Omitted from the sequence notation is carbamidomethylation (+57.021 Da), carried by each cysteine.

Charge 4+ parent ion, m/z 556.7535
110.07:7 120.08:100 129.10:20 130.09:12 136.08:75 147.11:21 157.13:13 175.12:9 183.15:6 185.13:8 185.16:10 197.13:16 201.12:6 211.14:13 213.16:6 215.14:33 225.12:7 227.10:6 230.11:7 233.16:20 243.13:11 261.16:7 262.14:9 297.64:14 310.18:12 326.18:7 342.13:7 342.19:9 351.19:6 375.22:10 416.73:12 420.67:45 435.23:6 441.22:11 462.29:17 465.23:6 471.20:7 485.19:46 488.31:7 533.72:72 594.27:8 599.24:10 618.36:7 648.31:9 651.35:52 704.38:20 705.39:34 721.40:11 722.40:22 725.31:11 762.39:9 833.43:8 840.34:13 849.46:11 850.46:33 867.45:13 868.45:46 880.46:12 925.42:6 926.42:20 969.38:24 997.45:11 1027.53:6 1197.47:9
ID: RGHNEMDEPMFTQPLMYK
Estimated probability: 0.99
Could also be: nothing close
Modified residues: none; Molecular formula: C96H146N26O29S3; Calculated mass: 2222.9911 Da; Explained intensity: 59%; Cleavages seen: 13 of 17; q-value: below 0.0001; Measured neutral mass: 2222.985 Da; Order taken from the database: R1-H3, T12-Q13, P14-L15
Marked peaks:
mz,ion
147.11,y1
310.18,y2
441.22,y3
651.35,y5
326.18,y5^2
880.46,y7
1027.53,y8
351.19,b3
465.23,b4
594.27,b5
297.64,b5^2
725.31,b6
840.34,b7
420.67,b7^2
969.38,b8
485.19,b8^2
533.72,b9^2
1197.47,b10
599.24,b10^2
129.10,y1-H2O
130.09,y1-NH3
762.39,y6-NH3
183.15,internal-PL-CO
211.14,internal-PL
227.10,internal-EP
230.11,internal-TQ
342.13,internal-DEP
342.19,internal-PLM
110.07,imm H
120.08,imm F
136.08,imm Y

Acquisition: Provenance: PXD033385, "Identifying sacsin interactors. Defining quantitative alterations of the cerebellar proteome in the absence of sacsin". Species in the dataset: Homo sapiens and Mus musculus. Experimental condition: strain: C57BL/6; material: cerebellum; genotype: wild type; extract: whole tissue lysate (8 M urea); method: Orbitrap Exploris 480. Cleaved with trypsin. Peptides were fragmented with HCD.